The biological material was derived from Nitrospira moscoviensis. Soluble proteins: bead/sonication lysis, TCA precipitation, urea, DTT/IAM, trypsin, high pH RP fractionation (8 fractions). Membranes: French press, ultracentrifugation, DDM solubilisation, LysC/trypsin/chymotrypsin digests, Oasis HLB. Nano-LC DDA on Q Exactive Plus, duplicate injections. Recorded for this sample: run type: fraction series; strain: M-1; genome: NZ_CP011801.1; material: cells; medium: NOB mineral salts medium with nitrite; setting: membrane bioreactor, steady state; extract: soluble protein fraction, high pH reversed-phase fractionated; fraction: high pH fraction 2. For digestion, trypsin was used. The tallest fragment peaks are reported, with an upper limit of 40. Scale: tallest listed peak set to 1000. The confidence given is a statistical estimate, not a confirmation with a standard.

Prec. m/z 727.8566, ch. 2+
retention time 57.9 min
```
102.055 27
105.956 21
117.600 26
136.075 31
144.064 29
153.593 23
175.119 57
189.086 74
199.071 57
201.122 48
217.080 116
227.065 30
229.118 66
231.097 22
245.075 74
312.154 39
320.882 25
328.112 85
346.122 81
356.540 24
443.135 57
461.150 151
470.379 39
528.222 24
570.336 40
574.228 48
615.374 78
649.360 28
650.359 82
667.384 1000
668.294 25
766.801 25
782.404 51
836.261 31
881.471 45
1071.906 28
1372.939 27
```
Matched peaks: 175.119 y1 +R, 570.336 y6, 667.384 y7 +P, 782.404 y8 +D, 881.471 y9 +V, 217.080 b2 +DT, 346.122 b3 +E, 461.150 b4 +D, 574.228 b5 +L, 650.359 y7-NH3, 199.071 b2-H2O, 328.112 b3-H2O, 443.135 b4-H2O, 189.086 a2, 201.122 internal-DL-CO, 227.065 internal-ED-H2O, 229.118 internal-DL, 231.097 internal-TE, 245.075 internal-ED, 312.154 internal-VDP, 102.055 imm(E)
What it could be: {"DTEDLVDPPGGLAR": "99%"}
Modifications: none
Formula: C61H99N17O24
Calculated mass: 1453.7049 Da
Mass error: -4.3 ppm
Backbone bonds with an ion: 8 of 13
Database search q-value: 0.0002
From protein: Tetratricopeptide repeat protein (NITMOv2_0142, A0A0K2G7J6)
Position in protein: 107-120
Species: Nitrospira moscoviensis
Order not shown by the fragments: D1-T2, P9-A13